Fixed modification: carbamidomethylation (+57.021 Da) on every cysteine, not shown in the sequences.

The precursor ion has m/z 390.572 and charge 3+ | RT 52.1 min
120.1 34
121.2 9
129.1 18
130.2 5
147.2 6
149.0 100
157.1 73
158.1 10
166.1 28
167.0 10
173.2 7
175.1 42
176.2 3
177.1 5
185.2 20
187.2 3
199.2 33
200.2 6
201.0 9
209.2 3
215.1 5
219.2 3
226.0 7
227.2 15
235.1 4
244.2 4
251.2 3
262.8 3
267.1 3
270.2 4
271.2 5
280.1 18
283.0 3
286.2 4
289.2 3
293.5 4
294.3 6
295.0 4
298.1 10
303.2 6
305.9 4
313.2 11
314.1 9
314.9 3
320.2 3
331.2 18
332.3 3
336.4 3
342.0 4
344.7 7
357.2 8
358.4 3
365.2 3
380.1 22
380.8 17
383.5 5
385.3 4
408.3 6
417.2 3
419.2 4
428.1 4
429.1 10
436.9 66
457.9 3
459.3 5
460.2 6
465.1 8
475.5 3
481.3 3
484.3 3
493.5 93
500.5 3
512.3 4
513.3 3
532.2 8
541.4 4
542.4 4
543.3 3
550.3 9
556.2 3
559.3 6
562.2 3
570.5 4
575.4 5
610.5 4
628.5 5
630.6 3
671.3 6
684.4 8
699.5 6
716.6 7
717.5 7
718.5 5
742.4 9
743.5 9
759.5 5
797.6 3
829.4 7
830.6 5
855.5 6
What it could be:
  ALILAELDRR: 0.99
Modified residues: none
Molecular formula: C51H92N16O15
Calculated mass: 1168.6928 Da
Intensity explained: 41%
Observed mass: 1168.694 Da
Stretches of unproven order: A5-E6, L7-D8
Peaks accounted for: 493.5: y8++, 157.1: a2 or y1-H2O, 436.9: y7++, 175.1: y1, 166.1: y2++, 380.1: y6++, 185.2: b2, 280.1: b3-H2O or y4++, 331.2: y2, 313.2: y2-H2O, 298.1: b3, 550.3: y9++, 742.4: y6-NH3, 559.3: y4, 759.5: y6

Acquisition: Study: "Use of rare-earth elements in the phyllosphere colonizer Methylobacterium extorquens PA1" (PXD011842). The sample was sourced from Methylorubrum extorquens PA1. The proteins underwent trypsin digestion. Which instrument and fragmentation? Orbitrap Fusion and HCD. Fragment tolerance: 0.5 m/z.